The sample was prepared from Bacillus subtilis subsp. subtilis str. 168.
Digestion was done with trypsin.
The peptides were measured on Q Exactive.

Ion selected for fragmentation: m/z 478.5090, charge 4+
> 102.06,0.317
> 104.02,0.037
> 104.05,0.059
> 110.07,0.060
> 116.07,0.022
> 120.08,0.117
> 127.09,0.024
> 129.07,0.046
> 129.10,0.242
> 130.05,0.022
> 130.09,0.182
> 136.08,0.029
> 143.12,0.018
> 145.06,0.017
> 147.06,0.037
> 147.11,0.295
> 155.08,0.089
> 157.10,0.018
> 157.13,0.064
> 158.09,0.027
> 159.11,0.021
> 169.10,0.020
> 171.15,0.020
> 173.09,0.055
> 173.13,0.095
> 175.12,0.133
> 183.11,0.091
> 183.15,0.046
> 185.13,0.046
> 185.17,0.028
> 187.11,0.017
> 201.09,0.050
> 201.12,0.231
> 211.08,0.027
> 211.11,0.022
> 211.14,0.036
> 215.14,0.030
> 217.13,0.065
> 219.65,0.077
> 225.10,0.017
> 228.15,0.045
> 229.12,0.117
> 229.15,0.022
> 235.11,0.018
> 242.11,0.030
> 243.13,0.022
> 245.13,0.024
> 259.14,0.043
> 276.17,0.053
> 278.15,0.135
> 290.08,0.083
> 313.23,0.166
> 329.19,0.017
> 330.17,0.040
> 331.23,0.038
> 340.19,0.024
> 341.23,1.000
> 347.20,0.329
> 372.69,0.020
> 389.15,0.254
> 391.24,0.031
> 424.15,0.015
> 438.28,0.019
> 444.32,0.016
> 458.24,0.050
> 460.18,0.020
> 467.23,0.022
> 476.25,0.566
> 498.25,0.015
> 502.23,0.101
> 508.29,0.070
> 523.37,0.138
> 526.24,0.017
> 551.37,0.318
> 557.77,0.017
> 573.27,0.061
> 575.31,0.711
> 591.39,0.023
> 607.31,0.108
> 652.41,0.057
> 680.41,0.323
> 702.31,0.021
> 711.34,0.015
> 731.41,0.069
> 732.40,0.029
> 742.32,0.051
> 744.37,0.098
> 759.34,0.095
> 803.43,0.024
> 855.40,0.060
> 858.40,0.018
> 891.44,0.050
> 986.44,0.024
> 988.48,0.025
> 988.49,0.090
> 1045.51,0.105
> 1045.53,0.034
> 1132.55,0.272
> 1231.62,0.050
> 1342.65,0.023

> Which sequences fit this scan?
RAIPLEVSGPFHSELMK
Chance of being right: 0.99

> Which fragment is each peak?
y1 = 147.11 | y2 = 278.15 | y3 = 391.24 | y5 = 607.31 | y6 = 744.37 | y6++ = 372.69 | y7 = 891.44 | y8 = 988.49 | y8+++ = 330.17 | y9 = 1045.51 | y10 = 1132.55 | y11 = 1231.62 | b2 = 228.15 | b3 = 341.23 | b4 = 438.28 | b4++ = 219.65 | b5 = 551.37 | b6 = 680.41 | y1-H2O = 129.10 | y1-NH3 = 130.09 | y10-H2O++ = 557.77 | y12-H2O = 1342.65 | a3 = 313.23 | a5 = 523.37 | a6 = 652.41 | internal GP-CO = 127.09 | internal SG = 145.06 | internal GP = 155.08 | internal AI-CO = 157.13 | internal VS-CO = 159.11 | internal VS-H2O = 169.10 | internal IP-CO = 183.15 | internal AI = 185.13 | internal VS = 187.11 | internal EV-CO = 201.12 | internal EV-H2O = 211.11 | internal IP = 211.14 | internal LE-CO = 215.14 | internal PF-CO = 217.13 | internal HS = 225.10 | internal EV = 229.12 | internal SGP = 242.11 | internal LE = 243.13 | internal PF = 245.13 | internal PLE = 340.19 | internal PFHSEL = 711.34 | imm. E = 102.06 | imm. M = 104.05 | imm. H = 110.07 | imm. F = 120.08